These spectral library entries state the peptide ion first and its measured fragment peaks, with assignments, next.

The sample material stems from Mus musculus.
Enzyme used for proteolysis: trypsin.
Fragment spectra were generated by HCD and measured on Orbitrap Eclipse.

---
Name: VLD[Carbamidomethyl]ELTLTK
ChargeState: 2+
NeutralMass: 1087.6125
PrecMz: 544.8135
mzs: [84.082, 86.097, 120.082, 129.104, 136.078, 147.115, 178.056, 181.634, 185.167, 195.079, 210.028, 212.106, 213.090, 213.163, 248.164, 266.155, 286.145, 302.102, 308.166, 325.192, 361.251, 382.706, 383.209, 385.214, 415.190, 462.300, 495.789, 498.229, 528.277, 538.308, 575.385, 576.387, 643.852, 704.430, 705.432, 764.407, 765.409, 876.479, 877.484, 990.570]
intensities: [11, 89, 12, 27, 8, 9, 16, 11, 80, 9, 12, 12, 10, 20, 12, 10, 10, 14, 18, 15, 8, 8, 21, 8, 8, 11, 11, 9, 8, 8, 9, 11, 15, 13, 19, 39, 91, 28, 100, 24]
ion: ["immonium K-NH3", "immonium L/I", null, "y1-H2O", null, "y1", null, null, "a2", null, null, null, null, "b2", "y2", null, null, null, null, null, "y3", null, null, "b3", "int. LD[Carbamidomethyl]E", "y4", null, null, "int. LD[Carbamidomethyl]EL", null, "y5", null, null, "y6", null, null, null, "y7", null, null]
Confidence in the match: probable, 90%